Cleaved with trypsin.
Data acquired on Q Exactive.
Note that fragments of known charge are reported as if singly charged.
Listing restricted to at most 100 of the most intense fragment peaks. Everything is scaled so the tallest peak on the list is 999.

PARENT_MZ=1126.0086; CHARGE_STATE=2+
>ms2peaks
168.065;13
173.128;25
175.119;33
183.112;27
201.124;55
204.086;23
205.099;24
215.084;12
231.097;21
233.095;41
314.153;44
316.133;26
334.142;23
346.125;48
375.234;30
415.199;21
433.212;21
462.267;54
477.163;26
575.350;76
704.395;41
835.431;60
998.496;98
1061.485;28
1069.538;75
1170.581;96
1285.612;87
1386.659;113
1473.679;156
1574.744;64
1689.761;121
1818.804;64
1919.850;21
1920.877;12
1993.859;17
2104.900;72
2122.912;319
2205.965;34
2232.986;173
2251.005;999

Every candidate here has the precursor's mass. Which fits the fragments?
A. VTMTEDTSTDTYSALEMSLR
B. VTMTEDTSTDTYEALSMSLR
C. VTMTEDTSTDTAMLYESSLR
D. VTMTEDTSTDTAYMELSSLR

D (VTMTEDTSTDTAYMELSSLR). Matched b and y ions by option: 13 for A, 13 for B, 15 for C and 18 for D.

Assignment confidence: secure
Labelled peaks:
mz,ion
173.128,a2
175.119,y1
183.112,b2-H2O
201.124,b2
205.099,internal TM-CO
215.084,internal TM-H2O
231.097,internal TE
233.095,internal TM
314.153,b3-H2O
316.133,internal TMT-H2O
334.142,internal TMT
346.125,internal TED
375.234,y3
415.199,b4-H2O
433.212,b4
462.267,y4
477.163,internal MTED
575.350,y5
704.395,y6
835.431,y7
998.496,y8
1069.538,y9
1170.581,y10
1285.612,y11
1386.659,y12
1473.679,y13
1574.744,y14
1689.761,y15
1818.804,y16
1919.850,y17
2251.005,prec